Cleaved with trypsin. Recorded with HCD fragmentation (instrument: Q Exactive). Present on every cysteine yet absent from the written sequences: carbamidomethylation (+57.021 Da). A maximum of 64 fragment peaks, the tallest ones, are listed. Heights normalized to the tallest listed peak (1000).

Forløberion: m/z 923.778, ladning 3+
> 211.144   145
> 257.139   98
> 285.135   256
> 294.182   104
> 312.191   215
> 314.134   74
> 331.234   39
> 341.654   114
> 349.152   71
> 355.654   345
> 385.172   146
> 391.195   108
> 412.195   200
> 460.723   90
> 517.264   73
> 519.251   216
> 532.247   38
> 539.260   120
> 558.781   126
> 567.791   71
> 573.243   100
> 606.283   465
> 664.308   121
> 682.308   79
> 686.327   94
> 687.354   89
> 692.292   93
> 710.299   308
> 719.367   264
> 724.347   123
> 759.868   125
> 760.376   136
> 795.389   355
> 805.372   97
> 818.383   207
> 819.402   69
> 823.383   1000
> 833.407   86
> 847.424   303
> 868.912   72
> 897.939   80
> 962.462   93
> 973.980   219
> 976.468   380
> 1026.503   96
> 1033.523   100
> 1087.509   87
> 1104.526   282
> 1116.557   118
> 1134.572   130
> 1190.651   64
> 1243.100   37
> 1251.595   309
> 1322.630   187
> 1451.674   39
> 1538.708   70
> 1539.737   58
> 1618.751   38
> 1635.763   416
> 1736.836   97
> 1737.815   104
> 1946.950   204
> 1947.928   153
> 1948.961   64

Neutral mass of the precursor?
By the relation M = (m/z − 1.00728) × 3, M is 2768.312 Da.

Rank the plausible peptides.
HFGGSSHIPITPSEAFQEQISGASER (near certain, 99%)

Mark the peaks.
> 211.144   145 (internal IP)
> 257.139   98 (a(2))
> 285.135   256 (b(2))
> 294.182   104 (internal PIT-H2O)
> 312.191   215 (internal PIT)
> 314.134   74 (internal PSE)
> 331.234   39 (unknown)
> 341.654   114 (unknown)
> 349.152   71 (internal FGGS)
> 355.654   345 (b(7)^2)
> 385.172   146 (internal PSEA)
> 391.195   108 (y(3))
> 412.195   200 (b(8)^2)
> 460.723   90 (b(9)^2)
> 517.264   73 (b(10)^2)
> 519.251   216 (y(5))
> 532.247   38 (unknown)
> 539.260   120 (unknown)
> 558.781   126 (b(11)-H2O^2)
> 567.791   71 (b(11)^2)
> 573.243   100 (b(6))
> 606.283   465 (y(6))
> 664.308   121 (unknown)
> 682.308   79 (a(7))
> 686.327   94 (unknown)
> 687.354   89 (unknown)
> 692.292   93 (b(7)-H2O)
> 710.299   308 (b(7))
> 719.367   264 (y(7))
> 724.347   123 (b(14)^2)
> 759.868   125 (b(15)^2)
> 760.376   136 (b(15)^2 13C)
> 795.389   355 (a(8))
> 805.372   97 (b(8)-H2O)
> 818.383   207 (y(15)^2)
> 819.402   69 (unknown)
> 823.383   1000 (b(8))
> 833.407   86 (b(16)^2)
> 847.424   303 (y(8))
> 868.912   72 (y(16)^2)
> 897.939   80 (unknown)
> 962.462   93 (unknown)
> 973.980   219 (y(18)^2)
> 976.468   380 (y(9))
> 1026.503   96 (unknown)
> 1033.523   100 (b(10))
> 1087.509   87 (y(10)-NH3)
> 1104.526   282 (y(10))
> 1116.557   118 (b(11)-H2O)
> 1134.572   130 (b(11))
> 1190.651   64 (unknown)
> 1243.100   37 (y(24)^2)
> 1251.595   309 (y(11))
> 1322.630   187 (y(12))
> 1451.674   39 (y(13))
> 1538.708   70 (y(14))
> 1539.737   58 (unknown)
> 1618.751   38 (y(15)-NH3)
> 1635.763   416 (y(15))
> 1736.836   97 (unknown)
> 1737.815   104 (unknown)
> 1946.950   204 (y(18))
> 1947.928   153 (unknown)
> 1948.961   64 (unknown)

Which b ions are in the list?
b2, b6, b7, b8, b9, b10, b11, b14, b15 and b16.

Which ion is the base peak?
m/z: 823.383 | Ion: b(8) | Description: the first 8 residues (HFGGSSHI), charge 1+